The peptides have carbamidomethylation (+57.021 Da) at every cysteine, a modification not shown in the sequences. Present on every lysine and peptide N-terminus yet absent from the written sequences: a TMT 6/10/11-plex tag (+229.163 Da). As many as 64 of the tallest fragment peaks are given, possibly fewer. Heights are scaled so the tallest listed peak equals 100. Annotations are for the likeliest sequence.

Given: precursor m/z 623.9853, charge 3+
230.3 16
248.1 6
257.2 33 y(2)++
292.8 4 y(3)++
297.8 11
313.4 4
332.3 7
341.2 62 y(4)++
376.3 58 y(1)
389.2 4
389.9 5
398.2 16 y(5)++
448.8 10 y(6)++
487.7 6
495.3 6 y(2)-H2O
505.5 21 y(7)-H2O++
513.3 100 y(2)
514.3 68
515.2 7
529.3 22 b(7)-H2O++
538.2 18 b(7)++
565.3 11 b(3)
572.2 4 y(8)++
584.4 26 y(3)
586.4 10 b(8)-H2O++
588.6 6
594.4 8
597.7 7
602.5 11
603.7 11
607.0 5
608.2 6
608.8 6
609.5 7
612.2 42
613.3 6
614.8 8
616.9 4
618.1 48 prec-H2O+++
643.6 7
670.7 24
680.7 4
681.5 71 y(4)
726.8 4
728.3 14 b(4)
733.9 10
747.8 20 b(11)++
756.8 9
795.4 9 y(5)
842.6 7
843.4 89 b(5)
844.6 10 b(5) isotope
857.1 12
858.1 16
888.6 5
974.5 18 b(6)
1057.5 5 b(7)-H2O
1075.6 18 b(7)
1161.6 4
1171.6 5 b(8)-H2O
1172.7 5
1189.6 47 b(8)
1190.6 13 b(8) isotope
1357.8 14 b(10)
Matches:
1) GMFYDMTNPAHK (0.99)
PTMs: only the fixed ones
Formula: C78[13C]8H130N18[15N]2O22S2
Calculated mass: 1868.9319 Da
Share of listed intensity explained: 68%
Cleavages seen: 9 of 11
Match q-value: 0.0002

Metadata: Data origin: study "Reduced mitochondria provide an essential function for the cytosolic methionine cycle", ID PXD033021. The sample was taken from Paratrimastix pyriformis. The digesting enzyme was trypsin. Spectra were acquired by CID fragmentation; the instrument was Orbitrap Fusion. The fragment scans are low resolution (about ±0.5 m/z).